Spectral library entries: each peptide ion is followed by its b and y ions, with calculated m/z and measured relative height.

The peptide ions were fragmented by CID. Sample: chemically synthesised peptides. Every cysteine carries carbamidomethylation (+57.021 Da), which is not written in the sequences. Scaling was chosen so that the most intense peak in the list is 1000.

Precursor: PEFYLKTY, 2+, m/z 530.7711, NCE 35
182.081  270 "y1"
227.103  510 "b2"
283.129  330 "y2"
374.171  240 "b3"
389.710  20 "b6++"
411.224  180 "y3"
417.723  90 "y6++"
440.234  400 "b7++"
482.245  10 "y7++"
524.308  90 "y4"
537.234  80 "b4"
650.318  260 "b5"
687.371  290 "y5"
778.413  350 "b6"
834.440  1000 "y6"
879.461  340 "b7"
963.482  120 "y7"

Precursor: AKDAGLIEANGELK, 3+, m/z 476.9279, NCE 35
147.113  40 "y1"
200.139  40 "b2"
260.197  110 "y2"
278.658  40 "b6++"
280.656  30 "y5++"
315.166  20 "b3"
316.174  110 "y6++"
335.200  590 "b7++"
380.695  360 "y7++"
386.203  170 "b4"
389.239  30 "y3"
399.721  570 "b8++"
435.240  360 "b9++"
437.237  450 "y8++"
443.225  50 "b5"
446.261  210 "y4"
492.261  70 "b10++"
493.779  20 "y9++"
520.772  30 "b11++"
522.290  20 "y10++"
556.309  1000 "b6"
557.809  280 "y11++"
560.304  470 "y5"
585.293  130 "b12++"
615.322  120 "y12++"
631.341  740 "y6"
641.836  130 "b13++"
669.393  570 "b7"
760.384  890 "y7"
798.436  100 "b8"
869.473  20 "b9"
873.468  40 "y8"

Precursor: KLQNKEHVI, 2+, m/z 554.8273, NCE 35
231.170  20 "y2"
242.186  20 "b2"
249.140  40 "y4++"
368.229  30 "y3"
370.245  20 "b3"
434.238  10 "y7++"
439.746  140 "b7++"
489.280  1000 "b8++"
490.780  110 "y8++"
497.272  20 "y4"
612.383  30 "b5"
739.410  40 "y6"
741.425  20 "b6"
867.468  30 "y7"
878.484  40 "b7"
980.552  40 "y8"